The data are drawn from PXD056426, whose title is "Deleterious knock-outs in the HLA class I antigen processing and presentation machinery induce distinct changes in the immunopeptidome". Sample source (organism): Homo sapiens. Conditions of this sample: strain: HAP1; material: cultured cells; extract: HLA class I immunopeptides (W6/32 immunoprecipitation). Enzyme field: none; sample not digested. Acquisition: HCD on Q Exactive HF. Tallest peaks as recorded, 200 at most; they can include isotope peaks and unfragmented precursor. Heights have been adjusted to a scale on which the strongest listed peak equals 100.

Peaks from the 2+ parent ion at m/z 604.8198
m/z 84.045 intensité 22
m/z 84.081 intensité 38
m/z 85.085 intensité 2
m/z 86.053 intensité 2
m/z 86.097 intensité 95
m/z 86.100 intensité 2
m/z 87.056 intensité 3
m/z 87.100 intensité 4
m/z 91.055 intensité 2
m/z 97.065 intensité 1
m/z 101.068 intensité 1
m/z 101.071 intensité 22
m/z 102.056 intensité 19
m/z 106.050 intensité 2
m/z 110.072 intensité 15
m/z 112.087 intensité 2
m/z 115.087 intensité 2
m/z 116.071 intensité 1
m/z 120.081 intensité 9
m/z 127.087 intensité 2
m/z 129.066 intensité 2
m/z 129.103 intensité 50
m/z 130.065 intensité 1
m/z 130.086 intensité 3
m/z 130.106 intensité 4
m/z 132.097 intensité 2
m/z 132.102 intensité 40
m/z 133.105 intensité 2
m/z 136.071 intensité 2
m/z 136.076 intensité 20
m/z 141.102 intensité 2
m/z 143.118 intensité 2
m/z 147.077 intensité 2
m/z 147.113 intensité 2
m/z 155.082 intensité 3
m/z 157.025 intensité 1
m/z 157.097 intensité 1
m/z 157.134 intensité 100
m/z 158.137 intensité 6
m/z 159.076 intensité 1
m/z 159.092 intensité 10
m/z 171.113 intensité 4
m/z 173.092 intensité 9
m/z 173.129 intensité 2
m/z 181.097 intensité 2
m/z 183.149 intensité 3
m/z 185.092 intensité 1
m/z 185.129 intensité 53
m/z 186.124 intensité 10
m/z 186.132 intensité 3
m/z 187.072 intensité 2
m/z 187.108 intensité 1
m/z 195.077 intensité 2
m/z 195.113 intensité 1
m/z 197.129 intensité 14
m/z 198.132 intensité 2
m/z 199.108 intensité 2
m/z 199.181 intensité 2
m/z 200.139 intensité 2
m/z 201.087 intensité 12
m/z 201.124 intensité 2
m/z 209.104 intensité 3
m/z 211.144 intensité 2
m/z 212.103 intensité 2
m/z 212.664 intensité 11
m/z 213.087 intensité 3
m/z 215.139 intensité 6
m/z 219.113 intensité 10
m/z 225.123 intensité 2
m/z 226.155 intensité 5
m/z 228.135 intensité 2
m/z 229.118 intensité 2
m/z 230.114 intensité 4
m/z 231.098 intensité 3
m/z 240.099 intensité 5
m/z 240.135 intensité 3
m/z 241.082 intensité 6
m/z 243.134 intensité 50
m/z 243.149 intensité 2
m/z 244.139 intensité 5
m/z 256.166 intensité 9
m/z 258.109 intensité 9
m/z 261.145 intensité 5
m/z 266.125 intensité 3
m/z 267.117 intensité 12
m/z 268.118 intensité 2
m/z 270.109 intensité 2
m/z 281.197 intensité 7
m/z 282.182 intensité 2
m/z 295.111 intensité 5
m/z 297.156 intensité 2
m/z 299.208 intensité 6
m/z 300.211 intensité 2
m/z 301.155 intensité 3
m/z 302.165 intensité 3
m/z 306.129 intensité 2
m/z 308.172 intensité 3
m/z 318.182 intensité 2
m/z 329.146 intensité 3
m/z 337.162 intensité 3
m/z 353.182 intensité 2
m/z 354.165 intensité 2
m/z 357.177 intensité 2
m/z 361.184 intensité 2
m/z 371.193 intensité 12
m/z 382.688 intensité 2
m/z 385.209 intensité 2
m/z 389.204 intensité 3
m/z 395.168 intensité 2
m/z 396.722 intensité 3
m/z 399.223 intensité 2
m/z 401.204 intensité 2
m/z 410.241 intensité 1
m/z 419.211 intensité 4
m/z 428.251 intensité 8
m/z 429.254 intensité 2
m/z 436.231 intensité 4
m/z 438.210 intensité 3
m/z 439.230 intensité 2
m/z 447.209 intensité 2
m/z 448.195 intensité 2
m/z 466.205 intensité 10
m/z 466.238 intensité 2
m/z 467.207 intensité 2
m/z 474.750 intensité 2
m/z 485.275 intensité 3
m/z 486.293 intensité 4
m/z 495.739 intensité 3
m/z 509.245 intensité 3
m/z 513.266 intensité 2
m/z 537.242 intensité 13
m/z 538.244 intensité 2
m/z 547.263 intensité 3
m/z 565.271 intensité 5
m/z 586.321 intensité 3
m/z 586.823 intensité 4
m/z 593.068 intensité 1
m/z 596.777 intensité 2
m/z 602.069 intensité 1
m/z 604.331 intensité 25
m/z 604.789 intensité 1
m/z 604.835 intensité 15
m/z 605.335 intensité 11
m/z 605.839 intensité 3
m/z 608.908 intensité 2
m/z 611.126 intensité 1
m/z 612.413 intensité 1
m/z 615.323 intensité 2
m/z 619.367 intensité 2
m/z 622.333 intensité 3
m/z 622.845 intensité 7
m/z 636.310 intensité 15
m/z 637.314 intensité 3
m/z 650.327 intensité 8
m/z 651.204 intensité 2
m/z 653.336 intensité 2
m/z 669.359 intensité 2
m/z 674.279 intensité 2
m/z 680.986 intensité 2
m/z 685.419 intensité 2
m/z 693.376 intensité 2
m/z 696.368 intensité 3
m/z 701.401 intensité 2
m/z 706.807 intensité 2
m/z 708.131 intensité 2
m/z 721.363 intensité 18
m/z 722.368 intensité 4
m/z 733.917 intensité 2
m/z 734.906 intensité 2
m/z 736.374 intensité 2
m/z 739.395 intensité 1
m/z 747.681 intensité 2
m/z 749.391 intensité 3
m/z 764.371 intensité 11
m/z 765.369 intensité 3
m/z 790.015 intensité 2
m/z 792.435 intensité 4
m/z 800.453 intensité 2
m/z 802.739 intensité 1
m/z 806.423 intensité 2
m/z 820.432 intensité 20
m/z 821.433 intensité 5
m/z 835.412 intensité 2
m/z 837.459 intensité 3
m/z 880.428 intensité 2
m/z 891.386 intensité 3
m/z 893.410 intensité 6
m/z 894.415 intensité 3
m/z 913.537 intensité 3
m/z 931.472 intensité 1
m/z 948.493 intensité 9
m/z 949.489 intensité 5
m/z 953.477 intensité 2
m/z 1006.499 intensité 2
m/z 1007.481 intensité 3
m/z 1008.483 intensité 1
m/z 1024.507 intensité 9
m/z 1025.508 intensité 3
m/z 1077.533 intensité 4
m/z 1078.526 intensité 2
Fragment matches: 132.102 [y1]; 261.145 [y2]; 389.204 [y3]; 696.368 [y6]; 953.477 [y8]; 1024.507 [y9]; 185.129 [b2]; 256.166 [b3]; 385.209 [b4]; 513.266 [b5]; 650.327 [b6]; 721.363 [b7]; 361.184 [b7 2+]; 820.432 [b8]; 948.493 [b9]; 474.750 [b9 2+]; 1077.533 [b10]; 243.134 [y2-H2O]; 371.193 [y3-H2O]; 806.423 [y7-H2O]; 1006.499 [y9-H2O]; 1007.481 [y9-NH3]; 931.472 [b9-NH3]; 466.238 [b9-NH3 2+]; 157.134 [a2]; 485.275 [a5]; 622.333 [a6]; 792.435 [a8]; 143.118 [AV-CO internal]; 171.113 [AV internal]; 173.092 [AE-CO internal]; 200.139 [VQ-CO internal]; 201.087 [AE internal]; 209.104 [HA internal]; 228.135 [VQ internal]; 230.114 [EQ-CO internal]; 240.099 [EQ-H2O internal]; 258.109 [EQ internal]; 266.125 [QH internal]; 308.172 [HAV internal]; 329.146 [AEQ internal]; 337.162 [QHA internal]; 357.177 [VQE internal]; 395.168 [EQH internal]; 436.231 [QHAV internal]; 466.205 [AEQH internal]; 84.045 [imm. E-H2O]; 86.097 [imm. L/I]; 101.071 [imm. Q]; 102.056 [imm. E]; 110.072 [imm. H]; 87.100 [imm. L/I 13C]; 133.105 [y1 13C]; 158.137 [a2 13C]; 186.132 [b2 13C]; 244.139 [y2-H2O 13C]; 467.207 [AEQH internal 13C]; 722.368 [b7 13C]; 821.433 [b8 13C]; 949.489 [b9 13C]; 1008.483 [y9-NH3 13C]; 1025.508 [y9 13C]
Candidate sequences:
- ALAEQHAVQEL 0.99
Precursor mass error: +4.4 ppm; Explained intensity: 54%; Cleavages seen: 9 of 10; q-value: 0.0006; Species: Homo sapiens; Neutral mass: 1207.625 Da